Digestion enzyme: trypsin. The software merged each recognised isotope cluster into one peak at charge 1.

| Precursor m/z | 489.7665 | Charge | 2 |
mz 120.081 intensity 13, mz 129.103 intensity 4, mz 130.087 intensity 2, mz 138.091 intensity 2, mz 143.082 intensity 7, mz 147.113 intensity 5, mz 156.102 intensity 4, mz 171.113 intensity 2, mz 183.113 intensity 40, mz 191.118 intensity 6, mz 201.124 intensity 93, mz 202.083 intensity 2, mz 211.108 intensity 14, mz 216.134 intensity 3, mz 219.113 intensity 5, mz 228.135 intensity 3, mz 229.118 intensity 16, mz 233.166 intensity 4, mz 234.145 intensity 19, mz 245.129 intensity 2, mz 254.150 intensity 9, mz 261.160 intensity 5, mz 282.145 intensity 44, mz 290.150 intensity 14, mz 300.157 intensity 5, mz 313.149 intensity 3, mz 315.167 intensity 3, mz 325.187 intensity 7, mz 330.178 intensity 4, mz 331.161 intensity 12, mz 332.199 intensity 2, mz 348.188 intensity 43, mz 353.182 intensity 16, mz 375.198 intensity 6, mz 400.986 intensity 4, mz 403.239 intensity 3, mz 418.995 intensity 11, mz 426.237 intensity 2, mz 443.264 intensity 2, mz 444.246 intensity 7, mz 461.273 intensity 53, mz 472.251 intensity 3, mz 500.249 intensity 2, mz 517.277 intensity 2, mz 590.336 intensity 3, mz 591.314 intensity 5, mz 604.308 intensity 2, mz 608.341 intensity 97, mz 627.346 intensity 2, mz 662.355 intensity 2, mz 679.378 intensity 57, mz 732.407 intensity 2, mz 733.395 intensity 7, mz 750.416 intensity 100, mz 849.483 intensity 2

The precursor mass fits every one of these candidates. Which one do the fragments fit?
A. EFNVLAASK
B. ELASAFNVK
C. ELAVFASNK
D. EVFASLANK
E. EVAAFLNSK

E, which is EVAAFLNSK. Matching b and y ions: 3 for A, 3 for B, 4 for C, 6 for D and 10 for E.

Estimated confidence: 0.99
Assigned peaks: Imm-F 120.081 | y1-H2O 129.103 | y1-NH3 130.087 | internal AA 143.082 | y1 147.113 | internal VA 171.113 | internal AF-CO 191.118 | a2 201.124 | internal NS 202.083 | b2-H2O 211.108 | y2-H2O 216.134 | internal AF 219.113 | internal LN 228.135 | b2 229.118 | internal FL-CO 233.166 | y2 234.145 | internal FL 261.160 | b3-H2O 282.145 | internal AAF 290.150 | b3 300.157 | internal LNS 315.167 | y3-H2O 330.178 | y3-NH3 331.161 | internal AFL 332.199 | y3 348.188 | b4-H2O 353.182 | y4-H2O 443.264 | y4-NH3 444.246 | y4 461.273 | b5-H2O 500.249 | y5-H2O 590.336 | y5-NH3 591.314 | y5 608.341 | y6-NH3 662.355 | y6 679.378 | y7-H2O 732.407 | y7-NH3 733.395 | y7 750.416 | y8 849.483